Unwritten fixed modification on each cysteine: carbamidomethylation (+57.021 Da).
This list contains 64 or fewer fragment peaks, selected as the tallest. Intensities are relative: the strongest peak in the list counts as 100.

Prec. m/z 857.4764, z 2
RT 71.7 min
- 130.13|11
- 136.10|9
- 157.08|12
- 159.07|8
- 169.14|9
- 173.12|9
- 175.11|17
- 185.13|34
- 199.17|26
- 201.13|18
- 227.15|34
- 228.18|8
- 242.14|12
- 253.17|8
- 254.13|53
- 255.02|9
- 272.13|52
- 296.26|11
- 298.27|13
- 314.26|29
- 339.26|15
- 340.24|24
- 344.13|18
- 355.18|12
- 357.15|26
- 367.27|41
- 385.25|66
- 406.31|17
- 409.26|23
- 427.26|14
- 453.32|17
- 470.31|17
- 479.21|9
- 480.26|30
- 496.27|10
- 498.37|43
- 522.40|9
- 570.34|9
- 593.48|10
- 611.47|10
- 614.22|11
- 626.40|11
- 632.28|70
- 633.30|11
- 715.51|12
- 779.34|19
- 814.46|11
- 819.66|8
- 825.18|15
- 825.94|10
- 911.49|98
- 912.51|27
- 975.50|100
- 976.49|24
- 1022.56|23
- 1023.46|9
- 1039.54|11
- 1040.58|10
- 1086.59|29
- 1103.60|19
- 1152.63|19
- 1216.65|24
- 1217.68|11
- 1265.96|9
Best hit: IASLLLQPVM(+15.99)PESTAK
Probability correct: 99%
Mods: oxidation on M10 | Molecular formula: C76H132N18O24S | Explained intensity: 50% | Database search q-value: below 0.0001 | Source protein: Methionine--tRNA ligase (metG, I7FSA8) | Protein positions: 460-475 | Species: Mycolicibacterium smegmatis | Observed mass: 1712.938 Da
Peak annotations: 406.31 -> y4, 632.28 -> y6 +PE, 779.34 -> y7 +M(+15.99), 975.50 -> y9 +PV, 1103.60 -> y10 +Q, 1216.65 -> y11 +L, 185.13 -> b2 +IA, 272.13 -> b3 +S, 385.25 -> b4 +L, 498.37 -> b5 +L, 611.47 -> b6 +L, 130.13 -> y1-NH3, 201.13 -> y2-NH3, 254.13 -> b3-H2O, 367.27 -> b4-H2O, 480.26 -> b5-H2O, 593.48 -> b6-H2O, 157.08 -> a2, 470.31 -> a5, 633.30 -> y6 isotope, 976.49 -> y9 isotope, 1217.68 -> y11 isotope

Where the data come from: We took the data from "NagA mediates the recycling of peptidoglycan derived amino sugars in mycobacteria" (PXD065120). Organism of origin: Mycolicibacterium smegmatis. Experimental condition: material: whole cells; medium: Middlebrook 7H9; time: mid-exponential phase (OD600 0.8); genotype: nagA deletion mutant. The protease here was trypsin. Instrument used: Orbitrap Fusion. Expect fragment mass errors of up to 0.5 m/z.